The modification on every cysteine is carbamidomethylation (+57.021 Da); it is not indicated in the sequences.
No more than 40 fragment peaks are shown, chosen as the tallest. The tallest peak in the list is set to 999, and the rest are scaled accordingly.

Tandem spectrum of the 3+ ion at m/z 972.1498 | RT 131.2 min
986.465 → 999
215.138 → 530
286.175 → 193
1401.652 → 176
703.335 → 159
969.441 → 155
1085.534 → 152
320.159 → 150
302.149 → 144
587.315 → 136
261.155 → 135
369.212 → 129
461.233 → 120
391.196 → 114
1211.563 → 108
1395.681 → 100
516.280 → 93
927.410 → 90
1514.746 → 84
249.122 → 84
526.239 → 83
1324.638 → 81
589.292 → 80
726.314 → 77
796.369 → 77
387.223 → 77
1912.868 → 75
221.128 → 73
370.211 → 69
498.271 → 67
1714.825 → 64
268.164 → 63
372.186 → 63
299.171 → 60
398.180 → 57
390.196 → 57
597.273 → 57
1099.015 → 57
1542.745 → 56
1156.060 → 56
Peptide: TLATFAINAVCTHLGCVVPWNQAENK - firm
Bond coverage: 14 of 25 | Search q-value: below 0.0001 | Precursor neutral mass: 2913.428 Da
Assigned peaks:
986.465	y8
215.138	b2
286.175	b3
1401.652	y12
703.335	y6
969.441	y8-NH3
1085.534	y9
320.159	int ATF
302.149	int ATF-H2O
587.315	b6-H2O
261.155	y2
369.212	b4-H2O
461.233	y4
391.196	int ATFA
516.280	b5-H2O
1514.746	y13
249.122	int TF
526.239	int PWNQ
589.292	y5
726.314	int PWNQAE
387.223	b4
1912.868	y16
221.128	int TF-CO
268.164	b3-H2O
372.186	y3-H2O
299.171	int AIN
398.180	int PWN
390.196	y3
597.273	int PWNQA
1099.015	y19++

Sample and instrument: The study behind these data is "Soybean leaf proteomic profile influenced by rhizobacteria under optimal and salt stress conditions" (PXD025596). Sample from Glycine max. Conditions of this sample: material: leaf; setting: growth chamber, vermiculite; time: 28 days after planting. Proteins were subjected to digestion with trypsin. Tandem mass spectra were obtained on Q Exactive HF.